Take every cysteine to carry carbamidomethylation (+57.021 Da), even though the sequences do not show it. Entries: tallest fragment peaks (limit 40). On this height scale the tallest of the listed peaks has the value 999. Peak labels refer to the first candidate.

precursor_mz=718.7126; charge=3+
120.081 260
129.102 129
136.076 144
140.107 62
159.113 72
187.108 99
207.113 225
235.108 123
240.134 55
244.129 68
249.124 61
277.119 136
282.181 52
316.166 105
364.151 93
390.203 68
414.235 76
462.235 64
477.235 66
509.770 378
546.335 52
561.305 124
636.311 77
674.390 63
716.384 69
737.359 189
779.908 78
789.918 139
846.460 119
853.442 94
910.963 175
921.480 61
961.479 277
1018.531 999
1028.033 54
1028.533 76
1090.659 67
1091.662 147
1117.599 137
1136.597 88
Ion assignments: 1018.531 y8 | 509.770 y8++ | 120.081 Imm-F | 207.113 internal SF-CO | 737.359 y6 | 789.918 y13++ | 1117.599 y9 | 277.119 internal FE | 235.108 internal SF | 846.460 y14++ | 316.166 b3-H2O | 187.108 b2 | 364.151 internal SFE | 1136.597 b10 | 636.311 y5 | 414.235 internal ADKV | 1028.533 y17++ iso1 | 159.113 a2 | 716.384 y12++ | 244.129 internal DK | 390.203 internal FEL | 477.235 internal SFEL | 462.235 internal FADK | 921.480 y7 | 249.124 internal FE-CO | 1028.033 y17++ | 282.181 internal PK[Propionyl]
Sequences that fit:
* VSFELFADKVPK[Propionyl]TAENFR | 90%
Mods: propionylation on K12 | Matched intensity: 73% | Bonds covered: 10 of 17 | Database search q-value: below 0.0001 | Source protein: Peptidyl-prolyl cis-trans isomerase A (PPIA, P62937) | Protein positions: 20-37 | Measured neutral mass: 2153.116 Da

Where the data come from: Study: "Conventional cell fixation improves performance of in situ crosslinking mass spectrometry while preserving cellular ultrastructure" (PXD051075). The study's record names Escherichia coli and Homo sapiens. Recorded for this sample: strain: A549; material: cells; treatment: no fixation; dose: 1 mM labeling reagent; time: 30 min labeling; medium: Ham's F-12K with 10% FBS. Proteins were proteolysed with trypsin. Fragment spectra were generated by HCD and measured on Orbitrap Eclipse.